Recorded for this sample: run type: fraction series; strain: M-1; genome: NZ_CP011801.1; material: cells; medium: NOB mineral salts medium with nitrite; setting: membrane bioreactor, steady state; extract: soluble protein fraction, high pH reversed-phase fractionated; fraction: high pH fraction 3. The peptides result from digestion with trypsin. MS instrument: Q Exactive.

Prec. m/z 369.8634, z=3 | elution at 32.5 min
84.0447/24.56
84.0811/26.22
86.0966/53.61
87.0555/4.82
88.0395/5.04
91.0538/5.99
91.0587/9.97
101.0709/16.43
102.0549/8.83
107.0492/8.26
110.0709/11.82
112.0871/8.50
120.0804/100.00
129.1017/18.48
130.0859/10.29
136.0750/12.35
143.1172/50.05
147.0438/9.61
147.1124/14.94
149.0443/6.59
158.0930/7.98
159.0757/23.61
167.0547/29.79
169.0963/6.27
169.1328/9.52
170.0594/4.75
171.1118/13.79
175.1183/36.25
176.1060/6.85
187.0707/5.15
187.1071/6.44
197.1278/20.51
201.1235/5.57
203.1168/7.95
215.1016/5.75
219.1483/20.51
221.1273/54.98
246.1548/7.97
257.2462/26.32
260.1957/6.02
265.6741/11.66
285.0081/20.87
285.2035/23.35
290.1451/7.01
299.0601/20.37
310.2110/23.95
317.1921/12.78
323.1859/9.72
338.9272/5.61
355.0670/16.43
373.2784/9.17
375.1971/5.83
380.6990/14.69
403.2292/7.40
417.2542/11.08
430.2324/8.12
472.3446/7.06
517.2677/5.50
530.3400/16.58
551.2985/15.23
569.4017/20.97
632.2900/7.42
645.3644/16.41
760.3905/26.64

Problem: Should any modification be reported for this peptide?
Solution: No modification to report.

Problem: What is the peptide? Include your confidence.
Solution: TFVDDLNRK
ID confidence: high, 99%
Alternatives: none in contention

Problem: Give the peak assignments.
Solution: F immonium 120.0804 | a(2) 221.1273 | L/I immonium 86.0966 | y(6) 760.3905 | K-NH3 immonium 84.0811 | y(2)-H2O 285.2035 | y(1)-H2O 129.1017 | y(4) 530.3400 | y(5) 645.3644 | y(1) 147.1124 | y(6)^2+ 380.6990 | y(4)^2+ 265.6741 | y(3) 417.2542 | y(1)-NH3 130.0859 | y(5)^2+ 323.1859 | R-NH3 immonium 112.0871 | y(7)^2+ 430.2324 | D immonium 88.0395 | N immonium 87.0555

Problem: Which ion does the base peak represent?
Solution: The annotation at m/z 120.0804 is F immonium, which stands for the immonium ion of phenylalanine.

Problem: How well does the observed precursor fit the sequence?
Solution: The theoretical value, m/z 369.8646, yields a relative error of -3.3 ppm.